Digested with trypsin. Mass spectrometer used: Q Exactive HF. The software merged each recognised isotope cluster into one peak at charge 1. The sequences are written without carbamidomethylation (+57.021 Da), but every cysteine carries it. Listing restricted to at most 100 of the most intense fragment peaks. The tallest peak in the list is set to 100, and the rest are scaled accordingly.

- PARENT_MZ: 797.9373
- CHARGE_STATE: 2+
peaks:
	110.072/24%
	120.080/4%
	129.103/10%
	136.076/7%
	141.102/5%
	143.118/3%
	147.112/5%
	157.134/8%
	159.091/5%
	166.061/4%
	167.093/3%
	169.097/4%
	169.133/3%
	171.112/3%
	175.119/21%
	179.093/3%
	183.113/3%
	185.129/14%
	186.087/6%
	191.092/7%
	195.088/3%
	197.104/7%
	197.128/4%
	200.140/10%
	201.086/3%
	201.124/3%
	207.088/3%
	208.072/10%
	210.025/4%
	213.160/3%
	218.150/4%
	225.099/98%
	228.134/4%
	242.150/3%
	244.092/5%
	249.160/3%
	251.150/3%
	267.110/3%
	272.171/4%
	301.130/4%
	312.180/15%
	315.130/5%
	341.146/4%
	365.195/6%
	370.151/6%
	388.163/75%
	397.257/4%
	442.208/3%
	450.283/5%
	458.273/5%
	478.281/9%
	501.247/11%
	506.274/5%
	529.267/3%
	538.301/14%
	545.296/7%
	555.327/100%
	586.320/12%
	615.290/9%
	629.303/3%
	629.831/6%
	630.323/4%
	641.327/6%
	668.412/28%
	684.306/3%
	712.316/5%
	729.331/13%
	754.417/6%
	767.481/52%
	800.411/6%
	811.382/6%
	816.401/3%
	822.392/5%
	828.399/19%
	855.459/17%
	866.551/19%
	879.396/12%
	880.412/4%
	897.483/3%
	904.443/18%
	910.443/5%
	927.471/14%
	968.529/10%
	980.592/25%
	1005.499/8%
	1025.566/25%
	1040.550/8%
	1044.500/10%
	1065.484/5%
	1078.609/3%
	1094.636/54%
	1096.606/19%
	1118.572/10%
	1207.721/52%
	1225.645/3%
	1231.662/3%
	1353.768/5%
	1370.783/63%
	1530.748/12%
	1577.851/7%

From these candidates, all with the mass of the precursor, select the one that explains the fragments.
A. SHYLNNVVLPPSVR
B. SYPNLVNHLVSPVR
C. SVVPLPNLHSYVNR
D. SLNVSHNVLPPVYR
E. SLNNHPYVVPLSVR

Answer: A
Matched b and y ion counts: 18 for A, 3 for B, 2 for C, 3 for D and 3 for E.

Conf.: very strong, 99%
Peak assignments:
110.072  immonium H
136.076  immonium Y
175.119  y1
197.104  a2
200.140  internal LN-CO
207.088  b2-H2O
213.160  internal VL
225.099  b2
228.134  internal LN
301.130  internal HY
370.151  b3-H2O
388.163  b3
458.273  y4
501.247  b4
538.301  y5-NH3
555.327  y5
615.290  b5
668.412  y6
729.331  b6
767.481  y7
800.411  a7
811.382  b7-NH3
828.399  b7
866.551  y8
910.443  b8-NH3
927.471  b8
980.592  y9
1040.550  b9
1094.636  y10
1207.721  y11
1353.768  y12-NH3
1370.783  y12